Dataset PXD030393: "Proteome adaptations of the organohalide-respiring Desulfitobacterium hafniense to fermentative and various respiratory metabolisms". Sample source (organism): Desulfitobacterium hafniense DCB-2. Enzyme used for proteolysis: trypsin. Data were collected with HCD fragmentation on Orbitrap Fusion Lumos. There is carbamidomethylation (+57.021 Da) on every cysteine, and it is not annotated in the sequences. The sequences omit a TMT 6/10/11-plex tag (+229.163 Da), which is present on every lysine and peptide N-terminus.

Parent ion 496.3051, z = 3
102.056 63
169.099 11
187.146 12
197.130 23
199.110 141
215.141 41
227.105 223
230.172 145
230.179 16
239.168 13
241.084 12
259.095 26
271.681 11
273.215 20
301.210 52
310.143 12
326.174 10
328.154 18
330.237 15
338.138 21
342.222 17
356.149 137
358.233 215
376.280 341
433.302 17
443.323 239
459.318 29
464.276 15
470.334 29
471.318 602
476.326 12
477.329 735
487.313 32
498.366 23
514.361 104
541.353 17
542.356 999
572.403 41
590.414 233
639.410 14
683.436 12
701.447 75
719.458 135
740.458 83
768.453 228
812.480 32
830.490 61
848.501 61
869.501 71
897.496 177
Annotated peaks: 376.280 = y1, 477.329 = y2, 239.168 = y2(2+), 590.414 = y3, 719.458 = y4, 848.501 = y5, 301.210 = b1, 358.233 = b2, 471.318 = b3, 542.356 = b4, 639.410 = b5, 768.453 = b6, 897.496 = b7, 459.318 = y2-18, 572.403 = y3-18, 701.447 = y4-18, 830.490 = y5-18, 464.276 = y6-18(2+), 273.215 = a1, 330.237 = a2, 443.323 = a3, 514.361 = a4, 740.458 = a6, 869.501 = a7, 169.099 = AP internal, 187.146 = LT-28 internal, 197.130 = LT-18 internal, 199.110 = PE-28 internal, 215.141 = LT internal, 227.105 = PE internal, 241.084 = EE-18 internal, 259.095 = EE internal, 338.138 = PEE-18 internal, 356.149 = PEE internal, 102.056 = imm. E, 230.172 = whole tag
First choice: AGIAPEELTK, probability 99%
Modifications: only the fixed ones; Molecular formula: C61[13C]8H117N13[15N]2O20; Theoretical neutral mass: 1485.8808 Da; Precursor error: +8.5 ppm; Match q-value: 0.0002; Taxon: Desulfitobacterium hafniense